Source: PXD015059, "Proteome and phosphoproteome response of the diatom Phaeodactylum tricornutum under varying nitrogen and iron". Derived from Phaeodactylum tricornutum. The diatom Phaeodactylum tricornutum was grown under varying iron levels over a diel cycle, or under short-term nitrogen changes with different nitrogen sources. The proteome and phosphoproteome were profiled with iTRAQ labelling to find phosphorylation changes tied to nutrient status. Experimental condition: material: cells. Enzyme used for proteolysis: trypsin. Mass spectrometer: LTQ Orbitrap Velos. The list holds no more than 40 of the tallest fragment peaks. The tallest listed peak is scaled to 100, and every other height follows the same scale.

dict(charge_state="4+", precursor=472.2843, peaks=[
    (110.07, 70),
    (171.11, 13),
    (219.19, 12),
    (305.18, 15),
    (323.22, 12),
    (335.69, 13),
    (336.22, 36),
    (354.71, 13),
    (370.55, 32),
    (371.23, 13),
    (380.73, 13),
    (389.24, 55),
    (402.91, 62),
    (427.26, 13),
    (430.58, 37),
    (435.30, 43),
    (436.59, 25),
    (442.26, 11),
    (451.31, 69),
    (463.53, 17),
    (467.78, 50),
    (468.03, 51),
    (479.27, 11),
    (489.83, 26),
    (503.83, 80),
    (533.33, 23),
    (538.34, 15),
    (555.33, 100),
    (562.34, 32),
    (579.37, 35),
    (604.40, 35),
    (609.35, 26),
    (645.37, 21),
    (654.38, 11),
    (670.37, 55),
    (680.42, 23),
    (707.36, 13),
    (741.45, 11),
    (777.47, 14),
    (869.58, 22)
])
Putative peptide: [+304.2054]-LRPVVHCPTQK[+304.2054]
Posterior probability: 0.98
PTMs: an iTRAQ 8-plex tag on the N-terminus and an iTRAQ 8-plex tag on K11 | Share of listed intensity explained: 70% | Bond coverage: 6 of 10 | Protein: 60S ribosomal protein L13 (PTTT1_LOCUS20560, A0A8J9X4C2) | Taxon: Phaeodactylum tricornutum
Explained peaks: imm. H (110.07), b6+++ (336.22), b7+++ (370.55), y4-NH3++ (380.73), y4++ (389.24), b8+++ (402.91), b5++ (435.30), b9+++ (436.59), y1+ (451.31), prec-H2O++++ (467.78), prec-NH3++++ (468.03), b10+++ (479.27), b6++ (503.83), b7++ (555.33), y2-NH3+ (562.34), y2+ (579.37), b9-H2O++ (645.37), b9++ (654.38), y3+ (680.42), y4+ (777.47), b5+ (869.58)